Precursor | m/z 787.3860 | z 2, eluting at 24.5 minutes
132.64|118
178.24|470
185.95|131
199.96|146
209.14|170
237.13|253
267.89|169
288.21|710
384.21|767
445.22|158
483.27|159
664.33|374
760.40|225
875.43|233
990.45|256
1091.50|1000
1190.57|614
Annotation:
mz,ion
288.21,y2 +LR
760.40,y7
875.43,y8 +D
990.45,y9 +D
1091.50,y10 +T
1190.57,y11 +V
664.33,y12++ +H
384.21,b3 +FVH
483.27,b4 +V
Likeliest peptide: FVHVTDDSNGVDLR
Confidence in the match: high
Molecular formula: C67H104N20O24
Theoretical neutral mass: 1572.7532 Da
Matched intensity: 73%
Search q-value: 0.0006
Precursor neutral mass: 1572.757 Da
Stretches of unproven order: F1-V2, S8-D12, L13-R14

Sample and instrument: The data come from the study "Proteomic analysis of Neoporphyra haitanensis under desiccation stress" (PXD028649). The analysed material came from Pyropia haitanensis. The study asks how the intertidal red alga Neoporphyra haitanensis responds at the protein level to desiccation and rehydration cycling. Thalli were air-dried to set relative water contents and then rehydrated. These runs compare fully hydrated thalli with thalli dried to 5% relative water content, using label-free proteomics. The sample: material: thalli; treatment: hydrated (control). Peptides were generated by digestion with trypsin. Spectra were acquired by HCD fragmentation; the instrument was Orbitrap Fusion Lumos.